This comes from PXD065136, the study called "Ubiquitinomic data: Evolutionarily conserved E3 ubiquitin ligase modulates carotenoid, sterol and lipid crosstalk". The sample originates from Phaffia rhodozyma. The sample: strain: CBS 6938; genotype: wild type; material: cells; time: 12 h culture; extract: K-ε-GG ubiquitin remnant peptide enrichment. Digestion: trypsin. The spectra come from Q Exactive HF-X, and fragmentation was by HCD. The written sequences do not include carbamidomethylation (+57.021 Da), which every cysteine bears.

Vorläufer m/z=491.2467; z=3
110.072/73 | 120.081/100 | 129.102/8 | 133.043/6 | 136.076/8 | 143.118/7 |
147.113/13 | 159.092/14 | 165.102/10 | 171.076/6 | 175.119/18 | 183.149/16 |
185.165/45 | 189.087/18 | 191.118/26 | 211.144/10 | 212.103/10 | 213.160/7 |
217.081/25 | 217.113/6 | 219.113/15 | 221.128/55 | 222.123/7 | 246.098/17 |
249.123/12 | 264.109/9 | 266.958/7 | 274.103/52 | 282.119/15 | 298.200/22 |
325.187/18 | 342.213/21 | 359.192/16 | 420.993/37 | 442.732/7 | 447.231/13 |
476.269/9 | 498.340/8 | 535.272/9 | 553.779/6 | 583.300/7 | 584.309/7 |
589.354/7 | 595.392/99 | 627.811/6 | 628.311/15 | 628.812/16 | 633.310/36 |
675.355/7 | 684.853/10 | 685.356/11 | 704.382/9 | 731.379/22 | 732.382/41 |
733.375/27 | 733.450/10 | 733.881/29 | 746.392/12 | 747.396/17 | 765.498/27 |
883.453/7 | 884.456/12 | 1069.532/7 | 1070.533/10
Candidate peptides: {"FAFCK[+114.0429]DIDTLK": 0.99}
Mass error: +0.4 ppm | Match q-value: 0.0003 | Protein match: 1-aminocyclopropane-1-carboxylate synthase, and related proteins (A0A0F7SGE6) | Position in protein: 418-428 | Measured neutral mass: 1470.718 Da | Order taken from the database: F1-A2, C4-K5, D8-L10
Peak labels: 120.08 = Imm-F; 129.10 = y_1-H2O; 133.04 = Imm-C(cam); 147.11 = y_1; 191.12 = a_2; 219.11 = b_2; 476.27 = y_4; 553.78 = y_8 2+; 589.35 = y_5; 704.38 = y_6